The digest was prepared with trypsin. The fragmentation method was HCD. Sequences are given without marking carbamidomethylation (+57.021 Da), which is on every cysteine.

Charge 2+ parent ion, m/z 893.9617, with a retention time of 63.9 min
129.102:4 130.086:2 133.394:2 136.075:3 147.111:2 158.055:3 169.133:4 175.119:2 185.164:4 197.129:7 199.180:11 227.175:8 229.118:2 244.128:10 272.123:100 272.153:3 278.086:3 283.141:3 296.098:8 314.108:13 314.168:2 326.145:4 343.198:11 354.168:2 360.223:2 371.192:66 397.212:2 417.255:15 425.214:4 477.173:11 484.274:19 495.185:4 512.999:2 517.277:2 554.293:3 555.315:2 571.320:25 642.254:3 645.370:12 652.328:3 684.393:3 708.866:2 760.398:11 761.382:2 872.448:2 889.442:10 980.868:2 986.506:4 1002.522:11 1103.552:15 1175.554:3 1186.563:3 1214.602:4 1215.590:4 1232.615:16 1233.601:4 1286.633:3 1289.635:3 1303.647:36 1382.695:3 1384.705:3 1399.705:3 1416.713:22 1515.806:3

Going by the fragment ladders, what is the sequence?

Precursor (2+) at m/z 893.9617: neutral mass 1785.909 Da.

y fragments, read from the C-terminus, starting with one water and one proton (19.018):
y1 147.111: +128.093 = K
y3 417.255: +270.144 = a gap consistent with N + R
y5 645.370: +228.115 = a gap consistent with D + L/I, or E + V
y6 760.398: +115.028 = D
y7 889.442: +129.044 = E
y8 1002.522: +113.080 = L/I
y9 1103.552: +101.030 = T
y11 1303.647: +200.095 = a gap consistent with A + E
y12 1416.713: +113.066 = L/I
From the final y ion to the whole peptide (MH+): 370.20 = residues left unassigned

b ions in order from the N-terminus, measured from a proton (1.007):
b2 272.123: +271.116 = a gap consistent with D + R
b3 371.192: +99.069 = V
b4 484.274: +113.082 = L/I
b5 555.315: +71.041 = A

From b 555.315, y 1103.552 and the neutral mass: 129.06 = E

These singly charged ions give only part of the sequence: {271.116}VLAETLED{228.115}{270.144}K. Mass does not tell L from I, so L stands for either.

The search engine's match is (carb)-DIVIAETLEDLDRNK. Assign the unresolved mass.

271.116 Da is (carb)-DI, whose residues add up to 271.117.
228.115 Da is LD, whose residues add up to 228.111.
270.144 Da is RN, whose residues add up to 270.144.
Its calculated mass is 1785.911 Da, and the precursor gives 1785.909.

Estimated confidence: 99%
Marked peaks:
y1-H2O: 129.102
y1-NH3: 130.086
y1: 147.111
internal DL: 229.118
a2: 244.128
b2: 272.123
internal IAE: 314.168
a3: 343.198
b3: 371.192
y3: 417.255
b4: 484.274
b5: 555.315
y5: 645.370
y11²⁺: 652.328
y12²⁺: 708.866
y6: 760.398
y7: 889.442
y8: 1002.522
y9: 1103.552
y10-H2O: 1214.602
y10-NH3: 1215.590
y10: 1232.615
y11-NH3: 1286.633
y11: 1303.647
y12-NH3: 1399.705
y12: 1416.713
y13: 1515.806